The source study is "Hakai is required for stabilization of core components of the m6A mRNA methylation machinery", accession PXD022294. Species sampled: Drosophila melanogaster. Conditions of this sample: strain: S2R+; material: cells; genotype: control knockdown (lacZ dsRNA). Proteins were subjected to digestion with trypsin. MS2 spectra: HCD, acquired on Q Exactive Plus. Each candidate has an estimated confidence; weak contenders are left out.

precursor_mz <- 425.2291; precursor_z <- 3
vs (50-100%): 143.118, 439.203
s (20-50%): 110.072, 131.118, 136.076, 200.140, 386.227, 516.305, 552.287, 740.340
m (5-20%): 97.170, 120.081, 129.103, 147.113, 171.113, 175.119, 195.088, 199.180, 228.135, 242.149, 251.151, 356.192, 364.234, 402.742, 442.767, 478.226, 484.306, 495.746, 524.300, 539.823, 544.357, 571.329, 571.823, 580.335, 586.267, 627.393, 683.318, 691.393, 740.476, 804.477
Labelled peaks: 110.072 (Imm-H), 129.103 (y1-H2O), 143.118 (a2), 147.113 (y1), 171.113 (b2), 195.088 (int. HG), 251.151 (int. LH), 364.234 (int. LLH), 439.203 (y8++), 495.746 (y9++), 552.287 (y10++), 586.267 (y5), 683.318 (y6), 740.340 (y7)
First choice: GLLLHGPPGC[Nethylmaleimide]GK, 99%
Mods: N-ethylmaleimide on C10 | Order taken from the database: G1-L2, P8-G11
Likely co-fragmented peptide: LQNILM[Oxidation]QLRK, 3+, precursor 424.92. Ions: 242.149 (b2), 356.192 (b3), 544.357 (y4), 691.393 (y5), 804.477 (y6)